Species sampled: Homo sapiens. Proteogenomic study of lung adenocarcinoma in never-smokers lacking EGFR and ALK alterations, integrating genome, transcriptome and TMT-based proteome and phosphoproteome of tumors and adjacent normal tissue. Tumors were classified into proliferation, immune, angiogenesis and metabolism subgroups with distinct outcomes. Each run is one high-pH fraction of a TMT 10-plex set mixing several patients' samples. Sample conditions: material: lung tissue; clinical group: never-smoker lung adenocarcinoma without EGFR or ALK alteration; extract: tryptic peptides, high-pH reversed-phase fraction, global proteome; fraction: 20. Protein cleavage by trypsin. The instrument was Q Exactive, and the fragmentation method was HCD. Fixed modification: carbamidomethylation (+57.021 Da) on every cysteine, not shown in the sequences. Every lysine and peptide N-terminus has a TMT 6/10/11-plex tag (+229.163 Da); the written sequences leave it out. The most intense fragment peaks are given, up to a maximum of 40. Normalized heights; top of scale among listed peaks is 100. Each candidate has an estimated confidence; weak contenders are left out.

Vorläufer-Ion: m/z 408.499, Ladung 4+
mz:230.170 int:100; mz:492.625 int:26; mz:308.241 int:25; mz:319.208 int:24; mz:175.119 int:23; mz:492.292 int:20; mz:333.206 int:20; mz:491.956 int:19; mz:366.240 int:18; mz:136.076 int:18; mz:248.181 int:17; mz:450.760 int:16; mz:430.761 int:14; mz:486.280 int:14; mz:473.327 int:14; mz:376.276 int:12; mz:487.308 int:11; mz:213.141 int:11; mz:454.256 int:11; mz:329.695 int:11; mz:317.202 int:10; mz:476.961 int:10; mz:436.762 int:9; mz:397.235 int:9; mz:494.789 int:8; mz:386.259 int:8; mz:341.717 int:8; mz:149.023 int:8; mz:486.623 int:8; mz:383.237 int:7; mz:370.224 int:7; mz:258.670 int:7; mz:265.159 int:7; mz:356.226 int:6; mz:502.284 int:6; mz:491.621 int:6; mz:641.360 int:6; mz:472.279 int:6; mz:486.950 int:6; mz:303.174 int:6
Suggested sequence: SQGRLEAQKR (confident)
Mods: only the fixed ones; Molecular formula: C63[13C]8H125N21[15N]2O20; Calculated monoisotopic mass: 1629.9680 Da; Matched intensity: 40%; Backbone bonds with an ion: 7 of 9; From protein: Nucleobindin-1 (NUCB1, Q02818); Position in protein: 378-387; Taxon: Homo sapiens; Order not fixed by the main ion series: Q2-G3, Q8-K9
Peaks accounted for:
mz:230.170 int:100 whole tag; mz:492.625 int:26 ?; mz:308.241 int:25 ?; mz:319.208 int:24 ?; mz:175.119 int:23 y1; mz:492.292 int:20 ?; mz:333.206 int:20 ?; mz:491.956 int:19 ?; mz:366.240 int:18 y4++; mz:136.076 int:18 ?; mz:248.181 int:17 ?; mz:450.760 int:16 b6++; mz:430.761 int:14 y5++; mz:486.280 int:14 b7++; mz:473.327 int:14 ?; mz:376.276 int:12 ?; mz:487.308 int:11 y6++; mz:213.141 int:11 ?; mz:454.256 int:11 ?; mz:329.695 int:11 b4++; mz:317.202 int:10 b1; mz:476.961 int:10 ?; mz:436.762 int:9 ?; mz:397.235 int:9 ?; mz:494.789 int:8 ?; mz:386.259 int:8 ?; mz:341.717 int:8 ?; mz:149.023 int:8 ?; mz:486.623 int:8 ?; mz:383.237 int:7 ?; mz:370.224 int:7 ?; mz:258.670 int:7 ?; mz:265.159 int:7 ?; mz:356.226 int:6 ?; mz:502.284 int:6 b3; mz:491.621 int:6 ?; mz:641.360 int:6 b4-NH3; mz:472.279 int:6 ?; mz:486.950 int:6 ?; mz:303.174 int:6 ?